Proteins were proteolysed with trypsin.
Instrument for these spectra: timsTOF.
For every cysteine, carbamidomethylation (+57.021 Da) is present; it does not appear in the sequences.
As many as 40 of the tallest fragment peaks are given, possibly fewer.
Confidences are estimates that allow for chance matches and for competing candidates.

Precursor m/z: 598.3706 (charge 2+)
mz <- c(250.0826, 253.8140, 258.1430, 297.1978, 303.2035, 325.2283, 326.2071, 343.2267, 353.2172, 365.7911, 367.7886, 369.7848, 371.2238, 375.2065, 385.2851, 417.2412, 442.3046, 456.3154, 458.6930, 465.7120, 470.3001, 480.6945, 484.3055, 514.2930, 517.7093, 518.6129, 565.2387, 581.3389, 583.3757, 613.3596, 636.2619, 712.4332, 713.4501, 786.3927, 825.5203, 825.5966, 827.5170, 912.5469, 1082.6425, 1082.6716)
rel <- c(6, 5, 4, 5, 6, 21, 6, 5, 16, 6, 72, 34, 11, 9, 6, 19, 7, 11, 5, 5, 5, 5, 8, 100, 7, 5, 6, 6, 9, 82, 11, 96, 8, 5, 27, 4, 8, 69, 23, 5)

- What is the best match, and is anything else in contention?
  {"LGLSLVVPGGGVK": "99%"}

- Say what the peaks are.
  303.20 [y_3 +GVK] | 417.24 [y_5 +GG] | 514.29 [y_6 +P] | 613.36 [y_7 +V] | 712.43 [y_8 +V] | 825.52 [y_9 +L] | 912.55 [y_10 +S] | 1082.64 [y_12 +GL] | 371.22 [b_4] | 484.31 [b_5 +L] | 583.38 [b_6 +V] | 353.22 [b_4-H2O] | 456.32 [a_5] | 258.14 [GLS internal]